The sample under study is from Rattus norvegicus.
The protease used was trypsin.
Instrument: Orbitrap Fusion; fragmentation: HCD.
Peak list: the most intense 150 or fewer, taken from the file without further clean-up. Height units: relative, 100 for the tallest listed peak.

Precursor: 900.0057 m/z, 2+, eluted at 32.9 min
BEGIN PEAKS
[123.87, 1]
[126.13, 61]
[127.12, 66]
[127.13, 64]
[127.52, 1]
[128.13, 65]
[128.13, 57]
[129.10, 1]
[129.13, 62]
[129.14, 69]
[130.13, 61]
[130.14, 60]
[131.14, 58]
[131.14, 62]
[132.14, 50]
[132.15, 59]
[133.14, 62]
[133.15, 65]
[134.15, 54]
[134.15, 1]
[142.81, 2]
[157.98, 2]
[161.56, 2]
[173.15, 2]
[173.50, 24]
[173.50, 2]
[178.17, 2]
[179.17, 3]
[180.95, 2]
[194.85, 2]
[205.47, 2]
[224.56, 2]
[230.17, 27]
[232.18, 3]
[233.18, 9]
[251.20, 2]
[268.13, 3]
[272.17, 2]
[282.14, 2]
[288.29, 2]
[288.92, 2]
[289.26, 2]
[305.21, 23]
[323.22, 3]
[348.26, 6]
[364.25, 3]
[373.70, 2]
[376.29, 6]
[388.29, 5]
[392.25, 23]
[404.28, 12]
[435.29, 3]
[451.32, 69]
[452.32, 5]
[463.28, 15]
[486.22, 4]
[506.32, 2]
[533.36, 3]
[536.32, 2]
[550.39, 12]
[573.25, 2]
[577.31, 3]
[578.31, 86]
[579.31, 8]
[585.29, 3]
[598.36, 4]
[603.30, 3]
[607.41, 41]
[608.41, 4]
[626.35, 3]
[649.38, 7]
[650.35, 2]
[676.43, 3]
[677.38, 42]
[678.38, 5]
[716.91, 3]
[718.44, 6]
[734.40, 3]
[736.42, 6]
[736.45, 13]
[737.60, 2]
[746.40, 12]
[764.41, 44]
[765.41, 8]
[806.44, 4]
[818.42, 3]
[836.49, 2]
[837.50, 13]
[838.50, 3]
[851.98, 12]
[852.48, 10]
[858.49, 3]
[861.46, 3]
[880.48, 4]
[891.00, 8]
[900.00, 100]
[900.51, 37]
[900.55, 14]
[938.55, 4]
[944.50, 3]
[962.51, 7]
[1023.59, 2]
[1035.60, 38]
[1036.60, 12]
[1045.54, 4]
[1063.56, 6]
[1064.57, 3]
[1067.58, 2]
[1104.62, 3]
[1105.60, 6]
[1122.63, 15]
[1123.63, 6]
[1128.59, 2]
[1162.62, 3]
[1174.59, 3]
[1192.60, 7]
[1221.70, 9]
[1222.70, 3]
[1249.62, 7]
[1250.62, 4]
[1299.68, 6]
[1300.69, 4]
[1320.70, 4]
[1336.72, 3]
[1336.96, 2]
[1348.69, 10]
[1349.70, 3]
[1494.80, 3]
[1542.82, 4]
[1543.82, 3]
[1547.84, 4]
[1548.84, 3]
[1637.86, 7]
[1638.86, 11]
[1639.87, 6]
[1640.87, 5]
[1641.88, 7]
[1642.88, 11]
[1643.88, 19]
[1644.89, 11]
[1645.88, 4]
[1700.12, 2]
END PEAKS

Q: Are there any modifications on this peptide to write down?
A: Yes, as follows: a TMTpro tag on the N-terminus and a TMTpro tag on K12.

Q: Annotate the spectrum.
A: 126.13 (reporter ion), 127.12 (reporter ion), 127.13 (reporter ion), 128.13 (reporter ion), 128.13 (reporter ion), 129.13 (reporter ion), 129.14 (reporter ion), 130.13 (reporter ion), 130.14 (reporter ion), 131.14 (reporter ion), 131.14 (reporter ion), 132.14 (reporter ion), 132.15 (reporter ion), 133.14 (reporter ion), 133.15 (reporter ion), 134.15 (reporter ion), 134.15 (reporter ion), 305.21 (tag ion), 364.25 (a1+), 392.25 (b1+), 435.29 (a2+), 451.32 (y1+), 452.32 (y1+ 13C), 463.28 (b2+), 486.22 (int PTTEG), 533.36 (y2-NH3+), 550.39 (y2+), 578.31 (b3+), 579.31 (b3+ 13C), 585.29 (int PTTEGV), 607.41 (y3+), 608.41 (y3+ 13C), 649.38 (a4+), 677.38 (b4+), 678.38 (b4+ 13C), 718.44 (y4-H2O+), 736.42 (a5+), 736.45 (y4+), 746.40 (b5-H2O+), 764.41 (b5+), 765.41 (b5+ 13C), 837.50 (y5+), 838.50 (y5+ 13C), 861.46 (b6+), 891.00 (precursor-H2O++), 900.00 (precursor++), 900.51 (precursor++ 13C), 938.55 (y6+), 944.50 (b7-H2O+), 962.51 (b7+), 1035.60 (y7+), 1036.60 (y7+ 13C), 1045.54 (b8-H2O+), 1063.56 (b8+), 1064.57 (b8+ 13C), 1104.62 (y8-H2O+), 1105.60 (y8-NH3+), 1122.63 (y8+), 1123.63 (y8+ 13C), 1174.59 (b9-H2O+), 1192.60 (b9+), 1221.70 (y9+), 1222.70 (y9+ 13C), 1249.62 (b10+), 1250.62 (b10+ 13C), 1320.70 (a11+), 1336.72 (y10+), 1348.69 (b11+), 1349.70 (b11+ 13C)

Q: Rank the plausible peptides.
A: [+304.2071]-SADVSPTTEGVK[+304.2071]
Assignment confidence: firm, 99%
Lower-ranked matches: none

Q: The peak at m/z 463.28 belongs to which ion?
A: For m/z 463.28, the assignment is b2+: the first 2 residues (SA), charge 1+.

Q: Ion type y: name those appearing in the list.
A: y1, y2, y3, y4, y5, y6, y7, y8, y9 and y10.

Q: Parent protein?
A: Tripartite motif-containing protein 2 (Trim2, D3ZQG6), residues 424 to 435.